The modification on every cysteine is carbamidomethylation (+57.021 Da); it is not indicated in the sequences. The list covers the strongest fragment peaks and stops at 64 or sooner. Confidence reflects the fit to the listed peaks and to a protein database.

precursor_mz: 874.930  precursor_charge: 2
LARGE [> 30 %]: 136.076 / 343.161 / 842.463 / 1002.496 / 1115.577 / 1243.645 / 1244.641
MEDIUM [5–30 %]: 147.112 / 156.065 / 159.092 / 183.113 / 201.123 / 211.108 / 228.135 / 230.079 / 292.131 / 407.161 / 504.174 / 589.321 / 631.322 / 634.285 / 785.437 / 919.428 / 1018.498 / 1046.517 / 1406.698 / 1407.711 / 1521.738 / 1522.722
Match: INDYGALCGPVVDEVK - very strong
Modified residues: only the fixed ones
Molecular formula: C76H121N19O26S
Intensity explained: 81%
Bond coverage: 9 of 15
Source protein: DUF642 domain-containing protein (LOC101251618, A0A3Q7F2V6)
Neutral mass: 1747.845 Da
Labelled peaks: 1002.496 (y9); 1115.577 (y10); 343.161 (b3); 1244.641 (y12 M+1); 842.463 (y8); 1243.645 (y12); 136.076 (immonium Y); 292.131 (internal-YGA); 1407.711 (y13 M+1); 1521.738 (y14); 589.321 (y5); 230.079 (internal-ND); 785.437 (y7); 1406.698 (y13); 634.285 (b6); 228.135 (b2); 211.108 (b2-NH3); 147.112 (y1)

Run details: Species sampled: Solanum lycopersicum. Sample conditions: strain: Micro-Tom; material: stamens from 10 mm floral buds. Proteolysis: trypsin. The instrument was Q Exactive.